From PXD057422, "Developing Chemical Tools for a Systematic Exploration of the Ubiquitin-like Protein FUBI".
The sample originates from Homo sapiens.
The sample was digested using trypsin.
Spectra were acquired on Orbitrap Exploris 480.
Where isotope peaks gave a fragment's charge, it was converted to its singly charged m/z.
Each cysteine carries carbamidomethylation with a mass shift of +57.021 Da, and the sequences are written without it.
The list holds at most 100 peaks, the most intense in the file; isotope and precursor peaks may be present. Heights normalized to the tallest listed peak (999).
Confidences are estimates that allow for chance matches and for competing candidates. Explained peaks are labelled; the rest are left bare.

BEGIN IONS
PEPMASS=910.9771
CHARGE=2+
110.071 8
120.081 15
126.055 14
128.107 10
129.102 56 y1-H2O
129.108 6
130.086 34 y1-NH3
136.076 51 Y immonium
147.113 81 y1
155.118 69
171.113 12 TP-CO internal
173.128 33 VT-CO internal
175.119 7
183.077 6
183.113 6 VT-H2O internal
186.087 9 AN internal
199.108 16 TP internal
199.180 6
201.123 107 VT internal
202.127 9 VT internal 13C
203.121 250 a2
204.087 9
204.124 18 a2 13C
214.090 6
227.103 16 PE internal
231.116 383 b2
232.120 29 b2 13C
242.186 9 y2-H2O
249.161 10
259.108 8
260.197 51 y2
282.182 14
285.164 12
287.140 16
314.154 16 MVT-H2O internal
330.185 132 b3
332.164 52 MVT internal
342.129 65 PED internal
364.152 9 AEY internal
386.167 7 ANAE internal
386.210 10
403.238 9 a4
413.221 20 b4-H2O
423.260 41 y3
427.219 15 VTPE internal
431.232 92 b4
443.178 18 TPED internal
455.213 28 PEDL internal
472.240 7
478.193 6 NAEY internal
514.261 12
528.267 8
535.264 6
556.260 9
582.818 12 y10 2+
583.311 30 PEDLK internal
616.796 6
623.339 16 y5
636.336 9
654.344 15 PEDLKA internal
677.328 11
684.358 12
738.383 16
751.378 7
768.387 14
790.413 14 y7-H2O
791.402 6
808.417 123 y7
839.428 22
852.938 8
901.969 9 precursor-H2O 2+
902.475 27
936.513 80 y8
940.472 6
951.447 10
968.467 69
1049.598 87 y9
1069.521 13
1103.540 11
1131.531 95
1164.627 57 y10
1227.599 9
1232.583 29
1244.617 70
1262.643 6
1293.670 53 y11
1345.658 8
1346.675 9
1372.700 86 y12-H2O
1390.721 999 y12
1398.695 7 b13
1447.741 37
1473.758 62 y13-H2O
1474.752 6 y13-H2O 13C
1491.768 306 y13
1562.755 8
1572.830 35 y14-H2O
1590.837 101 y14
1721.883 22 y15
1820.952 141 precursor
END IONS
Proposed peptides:
1. VMVTPEDLKANAEYIK, 0.99
PTMs: none; Monoisotopic mass: 1819.9390 Da; Error: +0.4 ppm; Bond coverage: 13 of 15; Precursor neutral mass: 1819.940 Da